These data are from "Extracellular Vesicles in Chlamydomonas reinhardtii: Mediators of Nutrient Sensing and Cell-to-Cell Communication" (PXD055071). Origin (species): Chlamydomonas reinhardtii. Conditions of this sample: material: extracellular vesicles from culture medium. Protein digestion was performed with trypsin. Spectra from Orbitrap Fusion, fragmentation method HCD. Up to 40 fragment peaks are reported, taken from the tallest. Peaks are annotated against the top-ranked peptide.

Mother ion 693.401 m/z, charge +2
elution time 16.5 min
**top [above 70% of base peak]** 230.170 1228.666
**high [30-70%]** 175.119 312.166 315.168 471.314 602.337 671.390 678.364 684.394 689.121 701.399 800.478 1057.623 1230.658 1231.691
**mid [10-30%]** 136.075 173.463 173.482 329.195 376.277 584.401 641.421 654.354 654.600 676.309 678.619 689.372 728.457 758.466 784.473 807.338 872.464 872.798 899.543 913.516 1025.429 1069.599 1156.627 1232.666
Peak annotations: 175.119: y1+ +R; 329.195: y3+ +PG; 784.473: y8+; 913.516: y9+ +E; 1069.599: y11+ +GV; 602.337: b4+; 701.399: b5+ +V; 800.478: b6+ +V; 899.543: b7+ +V; 1057.623: b9+ +GT; 312.166: y3-NH3+; 684.394: p-H2O++; 230.170: tag ion
Possible sequences: {"(+229.16)-SGVEVVVGTPGR": "99%"}
Theoretical neutral mass: 1384.7877 Da
Bonds covered: 8 of 11
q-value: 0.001
Order taken from the database: G2-V3, G8-T9, P10-G11